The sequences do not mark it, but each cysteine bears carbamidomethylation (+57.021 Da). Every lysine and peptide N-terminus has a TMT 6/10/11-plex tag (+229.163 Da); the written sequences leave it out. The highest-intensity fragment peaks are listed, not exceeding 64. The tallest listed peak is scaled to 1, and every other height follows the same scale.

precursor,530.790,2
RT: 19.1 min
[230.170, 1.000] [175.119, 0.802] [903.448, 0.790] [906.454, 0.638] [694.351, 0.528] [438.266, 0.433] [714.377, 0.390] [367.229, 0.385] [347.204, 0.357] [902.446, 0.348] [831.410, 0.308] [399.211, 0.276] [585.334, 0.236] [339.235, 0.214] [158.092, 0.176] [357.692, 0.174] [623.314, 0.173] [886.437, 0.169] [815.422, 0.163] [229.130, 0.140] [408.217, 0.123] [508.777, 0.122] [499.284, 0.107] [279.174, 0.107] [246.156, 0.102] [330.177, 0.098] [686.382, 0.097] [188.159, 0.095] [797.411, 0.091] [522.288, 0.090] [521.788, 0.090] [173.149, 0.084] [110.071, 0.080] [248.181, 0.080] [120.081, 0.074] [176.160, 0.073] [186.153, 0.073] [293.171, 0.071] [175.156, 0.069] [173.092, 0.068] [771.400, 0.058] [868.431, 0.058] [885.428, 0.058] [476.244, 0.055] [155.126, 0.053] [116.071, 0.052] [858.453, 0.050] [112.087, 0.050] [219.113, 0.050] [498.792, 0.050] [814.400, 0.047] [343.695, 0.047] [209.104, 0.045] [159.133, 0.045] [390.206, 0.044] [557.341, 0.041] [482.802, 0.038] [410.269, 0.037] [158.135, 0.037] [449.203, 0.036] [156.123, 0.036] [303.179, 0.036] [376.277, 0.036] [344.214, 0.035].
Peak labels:
y1 175.119
y2 246.156
y3 347.204
y4 476.244
y5 623.314
y6 694.351
b1 367.229
b2 438.266
b3 585.334
b4 714.377
b4++ 357.692
b5 815.422
b5++ 408.217
y1-NH3 158.092
y2-NH3 229.130
y3-NH3 330.177
b5-H2O 797.411
b5-H2O++ 399.211
a1 339.235
a2 410.269
a3 557.341
a4 686.382
parent-H2O++ 521.788
internal TA 173.092
internal AF 219.113
internal AFET 449.203
imm(H) 110.071
imm(R-NH3) 112.087
imm(F) 120.081
intact tag 230.170
parent-H2O++ isotope 522.288
Peptide candidates:
* HAFETAR, very strong, 99%
Molecular formula: C44[13C]4H74N13[15N]O13
Calculated mass: 1059.5664 Da
Matched intensity: 63%
Bond coverage: 6 of 6
Observed mass: 1059.565 Da
Residues whose order the peaks leave open: none

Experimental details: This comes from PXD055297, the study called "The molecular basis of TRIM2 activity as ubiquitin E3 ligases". Species listed for the study: Homo sapiens and Mus musculus. Conditions of this sample: method: TMT isobaric labelling, high pH reversed-phase fractionation, nanoLC-MS/MS DDA; fraction: fraction 7. Proteolysis: trypsin. The experiment used HCD for fragmentation.